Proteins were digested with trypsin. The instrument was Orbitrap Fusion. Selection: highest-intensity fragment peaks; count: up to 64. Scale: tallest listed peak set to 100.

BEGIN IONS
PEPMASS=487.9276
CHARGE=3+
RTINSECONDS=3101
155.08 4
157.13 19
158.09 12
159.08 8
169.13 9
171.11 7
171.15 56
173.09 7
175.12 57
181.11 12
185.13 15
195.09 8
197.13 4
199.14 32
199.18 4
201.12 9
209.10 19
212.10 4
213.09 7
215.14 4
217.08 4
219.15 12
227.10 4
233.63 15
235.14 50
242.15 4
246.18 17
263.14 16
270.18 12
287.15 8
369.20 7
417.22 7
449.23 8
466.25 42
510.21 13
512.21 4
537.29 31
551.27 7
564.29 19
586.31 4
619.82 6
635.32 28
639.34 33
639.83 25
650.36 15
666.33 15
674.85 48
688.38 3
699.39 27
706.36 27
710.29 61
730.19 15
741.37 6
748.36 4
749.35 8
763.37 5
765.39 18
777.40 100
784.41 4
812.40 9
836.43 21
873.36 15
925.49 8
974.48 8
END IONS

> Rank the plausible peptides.
IAFRPNPEAPGHR [very high, 99%]

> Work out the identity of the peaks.
y_1+ at 175.12, y_3+ at 369.20, y_4+ at 466.25, y_4++ at 233.63, y_5+ at 537.29, y_6+ at 666.33, y_7+ at 763.37, y_9+ at 974.48, y_12++ at 674.85, b_2+ at 185.13, b_6+ at 699.39, b_8+ at 925.49, y_1-NH3+ at 158.09, y_4-NH3+ at 449.23, b_12-H2O++ at 635.32, a_2+ at 157.13
Likely interfering peptide: VVAAAFNQR, charge 2, m/z 488.27; its peaks: b_2+ at 199.14, b_3+ at 270.18, y_3+ at 417.22, y_4+ at 564.29, y_6+ at 706.36, y_7+ at 777.40